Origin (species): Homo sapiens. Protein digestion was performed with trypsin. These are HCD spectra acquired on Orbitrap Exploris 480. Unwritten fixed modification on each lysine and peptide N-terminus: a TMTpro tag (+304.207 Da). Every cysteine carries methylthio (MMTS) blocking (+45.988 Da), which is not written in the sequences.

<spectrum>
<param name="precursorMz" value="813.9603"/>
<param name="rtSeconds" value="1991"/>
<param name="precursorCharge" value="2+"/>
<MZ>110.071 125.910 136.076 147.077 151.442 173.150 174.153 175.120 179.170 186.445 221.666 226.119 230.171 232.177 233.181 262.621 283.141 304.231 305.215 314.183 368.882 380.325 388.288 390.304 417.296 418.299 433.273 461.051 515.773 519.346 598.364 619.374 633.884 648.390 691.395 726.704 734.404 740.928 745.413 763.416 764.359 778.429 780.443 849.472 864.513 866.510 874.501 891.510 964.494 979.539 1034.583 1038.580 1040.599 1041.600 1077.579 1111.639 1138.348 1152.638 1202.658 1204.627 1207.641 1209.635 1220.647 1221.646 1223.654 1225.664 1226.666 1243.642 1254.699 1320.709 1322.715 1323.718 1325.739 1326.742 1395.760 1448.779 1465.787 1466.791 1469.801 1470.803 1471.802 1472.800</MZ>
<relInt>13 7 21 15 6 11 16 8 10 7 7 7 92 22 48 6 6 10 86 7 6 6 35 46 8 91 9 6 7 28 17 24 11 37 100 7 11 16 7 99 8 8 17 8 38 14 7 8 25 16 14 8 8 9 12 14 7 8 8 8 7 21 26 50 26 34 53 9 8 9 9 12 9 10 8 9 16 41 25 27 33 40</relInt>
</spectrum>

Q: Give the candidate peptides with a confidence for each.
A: LTEDKADVQ, 0.99

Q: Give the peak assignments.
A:
  147.08 y1
  305.22 tag ion
  390.30 a1
  418.30 b1
  519.35 b2
  598.36 b5^2
  619.37 int. DKA
  633.88 b6^2
  648.39 b3
  691.40 b7^2
  734.40 int. DKAD
  740.93 b8^2
  745.41 b4-H2O
  763.42 b4
  778.43 int. TEDK
  864.51 y5
  979.54 y6
  1209.64 y8